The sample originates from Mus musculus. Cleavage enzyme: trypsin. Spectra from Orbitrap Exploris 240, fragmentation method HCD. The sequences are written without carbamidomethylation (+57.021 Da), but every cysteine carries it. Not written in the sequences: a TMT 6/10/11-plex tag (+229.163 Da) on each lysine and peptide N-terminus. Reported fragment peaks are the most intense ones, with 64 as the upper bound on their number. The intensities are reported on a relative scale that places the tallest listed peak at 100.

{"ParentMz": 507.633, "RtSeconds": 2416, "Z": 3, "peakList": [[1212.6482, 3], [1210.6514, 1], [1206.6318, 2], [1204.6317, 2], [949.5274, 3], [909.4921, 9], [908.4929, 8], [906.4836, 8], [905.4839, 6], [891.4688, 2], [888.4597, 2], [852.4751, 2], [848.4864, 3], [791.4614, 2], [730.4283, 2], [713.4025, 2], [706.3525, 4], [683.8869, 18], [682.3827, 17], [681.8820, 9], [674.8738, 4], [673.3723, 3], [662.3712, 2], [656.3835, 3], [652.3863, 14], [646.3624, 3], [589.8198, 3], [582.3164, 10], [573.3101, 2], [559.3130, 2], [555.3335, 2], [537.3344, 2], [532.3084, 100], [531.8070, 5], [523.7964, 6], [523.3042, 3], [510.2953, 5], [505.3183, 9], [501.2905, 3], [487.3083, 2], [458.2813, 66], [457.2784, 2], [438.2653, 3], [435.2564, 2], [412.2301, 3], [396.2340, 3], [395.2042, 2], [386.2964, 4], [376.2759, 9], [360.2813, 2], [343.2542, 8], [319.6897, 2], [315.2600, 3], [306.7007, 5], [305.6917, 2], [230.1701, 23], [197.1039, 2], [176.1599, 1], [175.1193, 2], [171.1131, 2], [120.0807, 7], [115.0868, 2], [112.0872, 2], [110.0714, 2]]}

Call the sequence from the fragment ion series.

Precursor record: m/z 507.633 | charge 3+ | neutral mass 1519.877 Da.

In the y series, reading runs from the C-terminus and begins at water plus a proton (19.018):
y1 376.2759: +357.2581 = K(+229.16)
y2 505.3183: +129.0424 = E
y3 652.3863: +147.0680 = F
End of the y ladder to MH+: 868.50 = a stretch of undetermined residues

b-ion series, N-terminus onward, starting at 1.007 (a proton):
b1 343.2542: +342.2469 = L/I with the terminal +229.16
b2 458.2813: +115.0271 = D
b3 555.3335: +97.0522 = P
b4 656.3835: +101.0500 = T
b5 713.4025: +57.0190 = G

Between the cleavages of b 713.4025 and y 652.3863, by the precursor mass: 156.10 = R

For the matched peptide, LDPTGRFEK, the calculated mass is 1519.876 Da. These steps cannot tell L from I.

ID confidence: 0.99
Annotation:
376.2759 → y1
505.3183 → y2
652.3863 → y3
532.3084 → y7^2+
589.8198 → y8^2+
343.2542 → b1
458.2813 → b2
555.3335 → b3
656.3835 → b4
713.4025 → b5
435.2564 → b6^2+
573.3101 → b8^2+
487.3083 → y2-H2O
791.4614 → y4-NH3
396.2340 → y4-NH3^2+
848.4864 → y5-NH3
949.5274 → y6-NH3
523.3042 → y7-H2O^2+
523.7964 → y7-NH3^2+
852.4751 → b6-NH3
315.2600 → a1
412.2301 → internal-PTGR
112.0872 → immonium R-NH3
120.0807 → immonium F
230.1701 → cleaved tag